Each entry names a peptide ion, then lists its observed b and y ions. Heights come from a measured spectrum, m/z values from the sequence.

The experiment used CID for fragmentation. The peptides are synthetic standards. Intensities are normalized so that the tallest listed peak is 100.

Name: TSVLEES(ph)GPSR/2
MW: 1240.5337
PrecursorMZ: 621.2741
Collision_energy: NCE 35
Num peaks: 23
189.087 4 b2
262.151 6 y2
288.155 33 b3
292.115 5 y5++
356.637 5 y6++
359.204 15 y3
401.239 31 b4
416.225 42 y4
421.158 5 y7++
477.700 12 y8++
527.234 100 y9++
530.282 39 b5
570.750 14 y10++
583.224 54 y5
659.325 12 b6
712.266 46 y6
826.323 7 b7
841.309 43 y7
883.344 3 b8
954.393 83 y8
980.397 5 b9
1053.461 15 y9
1067.429 5 b10

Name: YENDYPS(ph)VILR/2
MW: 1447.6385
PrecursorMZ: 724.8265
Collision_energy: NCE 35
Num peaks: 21
288.203 8 y2
293.113 19 b2
382.707 3 y6++
401.287 18 y3
407.156 6 b3
464.239 2 y7++
500.355 4 y4
522.183 28 b4
578.774 8 y9++
643.295 5 y10++
667.354 74 y5
685.246 61 b5
764.407 100 y6
782.299 2 b6
927.470 23 y7
949.298 1 b7
1042.497 9 y8
1048.366 2 b8
1156.540 24 y9
1161.450 1 b9
1274.534 1 b10

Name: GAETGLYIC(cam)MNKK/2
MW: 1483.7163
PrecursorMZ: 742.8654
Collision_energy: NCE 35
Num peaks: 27
258.108 3 b3
275.208 3 y2
359.156 6 b4
389.251 8 y3
416.178 7 b5
478.738 3 y7++
520.291 12 y4
529.262 12 b6
535.280 7 y8++
563.791 9 y9++
614.315 49 y10++
669.813 15 b12++
678.836 31 y11++
680.322 62 y5
692.325 14 b7
714.355 14 y12++
793.406 63 y6
805.409 9 b8
956.469 100 y7
965.440 5 b9
1069.553 22 y8
1096.480 3 b10
1126.575 36 y9
1210.523 7 b11
1227.622 11 y10
1338.618 6 b12
1356.665 5 y11

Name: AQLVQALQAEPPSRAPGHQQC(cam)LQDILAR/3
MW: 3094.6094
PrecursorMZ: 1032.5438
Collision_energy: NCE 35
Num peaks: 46
313.187 3 b3
412.255 3 b4
472.324 11 y4
494.766 4 y8++
540.314 2 b5
587.351 1 y5
611.351 3 b6
691.354 2 y11++
724.435 8 b7
768.391 15 y13++
780.928 2 b15++
803.910 5 y14++
828.494 2 y7
829.455 2 b16++
852.494 4 b8
881.960 4 y15++
923.531 9 b9
925.476 10 y16++
926.495 10 b18++
974.003 10 y17++
988.524 4 y8
990.524 8 b19++
1022.529 100 y18++
1052.573 9 b10
1054.553 4 b20++
1087.050 36 y19++
1116.583 4 y9
1122.569 53 y20++
1186.598 39 y21++
1191.111 2 b22++
1243.140 37 y22++
1244.642 29 y10
1246.679 2 b12
1255.140 3 b23++
1278.659 37 y23++
1312.654 12 b24++
1333.711 2 b13
1342.688 36 y24++
1369.196 2 b25++
1392.222 17 y25++
1425.738 2 b26++
1448.764 12 y26++
1461.256 4 b27++
1489.812 2 b14
1535.775 4 y13
1560.849 5 b15

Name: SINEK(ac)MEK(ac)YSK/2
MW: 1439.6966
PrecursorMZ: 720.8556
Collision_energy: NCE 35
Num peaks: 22
234.145 7 y2
315.166 3 b3
397.208 23 y3
414.202 6 y6++
444.209 5 b4
499.255 2 y7++
567.314 18 y4
604.287 2 b9++
614.314 12 b5
620.798 100 y9++
647.803 3 b10++
677.340 4 y10++
696.356 31 y5
745.355 6 b6
827.397 41 y6
874.398 6 b7
997.502 28 y7
1044.503 15 b8
1126.545 17 y8
1207.566 11 b9
1240.588 16 y9
1294.598 10 b10

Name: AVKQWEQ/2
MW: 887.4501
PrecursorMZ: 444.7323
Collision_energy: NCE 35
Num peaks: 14
147.076 20 y1
171.113 24 b2
276.119 8 y2
299.208 4 b3
359.680 1 y5++
371.698 7 b6++
409.214 7 y6++
427.266 18 b4
462.198 6 y3
590.257 10 y4
613.346 14 b5
718.352 100 y5
742.388 47 b6
817.420 1 y6

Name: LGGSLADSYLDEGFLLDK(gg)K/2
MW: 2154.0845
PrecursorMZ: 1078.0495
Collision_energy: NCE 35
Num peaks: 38
315.166 1 b4
389.251 76 y2
428.250 5 b5
499.287 6 b6
504.278 38 y3
589.806 2 y9++
614.314 24 b7
617.362 33 y4
646.348 2 y10++
701.346 6 b8
727.880 3 y11++
730.446 40 y5
771.396 4 y12++
828.909 6 y13++
864.410 21 b9
877.514 21 y6
920.970 13 y15++
934.536 93 y7
964.486 8 y16++
977.494 18 b10
992.997 16 y17++
1004.997 5 b18++
1021.507 42 y18++
1063.578 53 y8
1092.521 16 b11
1178.605 100 y9
1221.563 14 b12
1278.585 4 b13
1291.689 90 y10
1425.653 12 b14
1454.753 49 y11
1538.737 18 b15
1541.785 71 y12
1651.821 18 b16
1656.812 52 y13
1727.849 35 y14
1766.848 52 b17
1840.933 2 y15

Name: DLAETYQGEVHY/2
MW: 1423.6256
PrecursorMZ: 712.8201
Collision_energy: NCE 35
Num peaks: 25
229.118 15 b2
300.155 21 b3
319.140 18 y2
366.669 2 y6++
418.208 15 y3
429.198 23 b4
498.725 4 y8++
530.246 27 b5
547.251 20 y4
563.246 6 y9++
598.765 44 y10++
604.273 97 y5
622.283 48 b11++
655.307 3 y11++
693.309 22 b6
732.331 41 y6
821.368 39 b7
878.389 16 b8
895.394 75 y7
996.442 100 y8
1007.432 13 b9
1106.500 21 b10
1125.485 52 y9
1196.522 26 y10
1243.559 3 b11

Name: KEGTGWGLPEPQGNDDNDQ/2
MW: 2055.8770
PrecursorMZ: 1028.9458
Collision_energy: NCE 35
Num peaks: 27
606.200 2 y5
659.315 14 b6
716.336 6 b7
720.243 1 y6
777.265 9 y7
783.863 1 b15++
829.420 91 b8
841.376 2 b16++
898.398 6 b17++
905.323 1 y8
926.473 4 b9
955.911 23 b18++
1002.376 98 y9
1055.516 93 b10
1131.418 2 y10
1152.568 2 b11
1228.471 100 y11
1280.627 21 b12
1337.648 4 b13
1341.555 7 y12
1398.577 18 y13
1451.691 6 b14
1566.718 4 b15
1584.656 3 y14
1641.678 3 y15
1681.745 4 b16
1799.747 2 y17